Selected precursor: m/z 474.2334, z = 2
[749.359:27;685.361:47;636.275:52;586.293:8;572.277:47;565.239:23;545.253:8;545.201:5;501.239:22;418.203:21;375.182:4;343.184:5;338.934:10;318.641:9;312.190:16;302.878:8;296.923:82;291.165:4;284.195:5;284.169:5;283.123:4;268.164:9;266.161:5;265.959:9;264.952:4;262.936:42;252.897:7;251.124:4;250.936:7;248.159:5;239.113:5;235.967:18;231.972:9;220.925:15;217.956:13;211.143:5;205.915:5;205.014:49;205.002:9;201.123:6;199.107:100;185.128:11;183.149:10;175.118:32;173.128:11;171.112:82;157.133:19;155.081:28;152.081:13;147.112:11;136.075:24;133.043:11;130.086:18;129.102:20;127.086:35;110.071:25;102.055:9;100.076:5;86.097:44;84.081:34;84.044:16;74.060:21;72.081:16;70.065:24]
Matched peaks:
Imm-T 74.060
Imm-L/I 86.097
a1 100.076
a2 171.112
y1 175.118
b2 199.107
y5-CH4SO^2+ 251.124
y5^2+ 283.123
a3 284.195
b3 312.190
y6^2+ 318.641
y7-CH4SO^2+ 343.184
y7^2+ 375.182
y4 418.203
y5-CH4SO 501.239
y5 565.239
y6-CH4SO 572.277
y6 636.275
y7-CH4SO 685.361
y7 749.359
Suggested sequence: [+26.0157]-TALAM[+15.9949]GADR
Posterior probability: 60%
Alternative assignments: anything else (prob. 40%)
Measured neutral mass: 946.452 Da

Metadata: The biological source of the sample is Mus musculus. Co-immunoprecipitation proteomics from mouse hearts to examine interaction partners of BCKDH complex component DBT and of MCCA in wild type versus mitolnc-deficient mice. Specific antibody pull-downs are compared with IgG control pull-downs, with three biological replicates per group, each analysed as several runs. Cleaved with trypsin. Fragmentation by HCD; spectra measured on Q Exactive.